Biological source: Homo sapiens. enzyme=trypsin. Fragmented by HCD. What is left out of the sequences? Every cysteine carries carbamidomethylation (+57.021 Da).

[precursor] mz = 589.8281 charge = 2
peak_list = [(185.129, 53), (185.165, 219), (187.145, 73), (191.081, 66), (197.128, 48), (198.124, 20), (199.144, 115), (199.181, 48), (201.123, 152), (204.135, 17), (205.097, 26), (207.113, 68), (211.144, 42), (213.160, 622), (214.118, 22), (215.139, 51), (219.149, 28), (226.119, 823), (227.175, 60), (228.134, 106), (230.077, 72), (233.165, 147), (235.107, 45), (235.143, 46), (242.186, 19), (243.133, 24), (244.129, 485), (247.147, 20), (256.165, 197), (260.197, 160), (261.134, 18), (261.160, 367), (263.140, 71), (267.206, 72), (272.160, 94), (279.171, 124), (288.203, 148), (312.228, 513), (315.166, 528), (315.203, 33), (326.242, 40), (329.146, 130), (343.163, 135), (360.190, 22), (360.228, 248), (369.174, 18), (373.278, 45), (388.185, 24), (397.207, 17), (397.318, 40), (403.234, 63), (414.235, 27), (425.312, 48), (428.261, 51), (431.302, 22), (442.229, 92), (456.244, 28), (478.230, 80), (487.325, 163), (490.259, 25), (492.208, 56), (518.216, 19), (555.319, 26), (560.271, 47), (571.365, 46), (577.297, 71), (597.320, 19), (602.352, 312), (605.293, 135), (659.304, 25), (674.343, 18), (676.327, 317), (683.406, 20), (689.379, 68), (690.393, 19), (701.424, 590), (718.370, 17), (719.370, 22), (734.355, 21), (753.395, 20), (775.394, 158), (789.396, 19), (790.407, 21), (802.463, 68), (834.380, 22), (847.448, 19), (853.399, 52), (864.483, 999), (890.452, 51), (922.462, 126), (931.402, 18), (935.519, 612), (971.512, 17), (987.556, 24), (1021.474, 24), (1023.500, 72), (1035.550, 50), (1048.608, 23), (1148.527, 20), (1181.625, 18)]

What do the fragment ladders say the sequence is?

In neutral form, the 2+ precursor at m/z 589.8281 has a mass of 1177.642 Da.

y series, reading in from the C-terminus, initial value water plus a proton (19.018):
y2 260.197: +241.179 = a gap that may be K + L/I (this step gives no order)
y3 373.278: +113.081 = L/I
y4 487.325: +114.047 = N
y5 602.352: +115.027 = D
y6 701.424: +99.072 = V
y7 864.483: +163.059 = Y
y8 935.519: +71.036 = A
y9 1048.608: +113.089 = L/I
What remains between the final y ion and the whole peptide (MH+)? 130.04 = S with the terminal +43.01

b series, N-terminal residue first, counted from a proton (1.007):
b2 244.129: +243.122 = a gap that may be D + K, or R + S (this step gives no order)
b3 315.166: +71.037 = A
b4 478.230: +163.064 = Y
b5 577.297: +99.067 = V

Partial sequence: (carb)-SLAYVDNL<241.179>. Any L could be I.

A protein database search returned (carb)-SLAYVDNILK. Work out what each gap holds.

Gap 241.179 -> LK (241.179)
Calculated mass 1177.634 Da; observed 1177.642 Da.

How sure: 99%
Fragment annotation:
185.129 internal-LA
199.181 internal-IL-CO
207.113 internal-AY-CO
226.119 b2-H2O+
227.175 internal-IL
228.134 internal-NI
230.077 internal-DN
235.107 internal-AY
235.143 internal-YV-CO
242.186 y2-H2O+
244.129 b2+
260.197 y2+
263.140 internal-YV
315.166 b3+
329.146 internal-VDN
343.163 internal-DNI
373.278 y3+
442.229 internal-VDNI
456.244 internal-DNIL
478.230 b4+
487.325 y4+
492.208 internal-YVDN
577.297 b5+
602.352 y5+
683.406 y6-H2O+
701.424 y6+
847.448 y7-NH3+
864.483 y7+
935.519 y8+
1048.608 y9+